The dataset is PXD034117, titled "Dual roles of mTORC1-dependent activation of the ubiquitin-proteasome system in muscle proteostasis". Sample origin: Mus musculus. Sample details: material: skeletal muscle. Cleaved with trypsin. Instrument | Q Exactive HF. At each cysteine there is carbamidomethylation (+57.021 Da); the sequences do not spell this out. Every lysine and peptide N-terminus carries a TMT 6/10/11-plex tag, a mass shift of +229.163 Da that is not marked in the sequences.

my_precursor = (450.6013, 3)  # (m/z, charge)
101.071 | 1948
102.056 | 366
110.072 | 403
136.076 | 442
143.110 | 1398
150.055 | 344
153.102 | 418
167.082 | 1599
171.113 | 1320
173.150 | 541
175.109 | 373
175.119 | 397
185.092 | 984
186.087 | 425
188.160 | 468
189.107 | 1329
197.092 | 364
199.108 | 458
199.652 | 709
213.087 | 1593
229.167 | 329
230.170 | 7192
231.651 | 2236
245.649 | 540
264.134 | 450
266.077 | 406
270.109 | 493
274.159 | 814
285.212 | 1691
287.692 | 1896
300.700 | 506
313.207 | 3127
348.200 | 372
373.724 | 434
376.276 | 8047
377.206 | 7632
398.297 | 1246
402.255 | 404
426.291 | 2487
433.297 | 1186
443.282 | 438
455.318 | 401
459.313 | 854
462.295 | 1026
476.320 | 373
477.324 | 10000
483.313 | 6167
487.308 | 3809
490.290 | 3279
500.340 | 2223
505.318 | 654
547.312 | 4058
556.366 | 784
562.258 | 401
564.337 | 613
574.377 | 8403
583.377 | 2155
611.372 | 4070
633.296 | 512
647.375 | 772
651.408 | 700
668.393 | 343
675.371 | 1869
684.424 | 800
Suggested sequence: M[Oxidation]LGQTPTK (secure)
Mods: oxidation on M1
Formula: C53[13C]8H106N12[15N]2O17S
Theoretical neutral mass: 1348.7790 Da
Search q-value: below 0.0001
Protein match: Troponin C, skeletal muscle (Tnnc2, P20801)
Position in protein: 46-53
Taxon: Mus musculus
Peak assignments: 376.276 = y1+, 477.324 = y2+, 574.377 = y3+, 287.692 = y3++, 377.206 = b1+, 490.290 = b2+, 547.312 = b3+, 675.371 = b4+, 459.313 = y2-H2O+, 556.366 = y3-H2O+, 426.291 = b2-CH4SO+, 483.313 = b3-CH4SO+, 611.372 = b4-CH4SO+, 462.295 = a2+, 647.375 = a4+, 171.113 = LG internal, 186.087 = GQ internal, 199.108 = TP internal, 101.071 = immonium Q, 230.170 = whole tag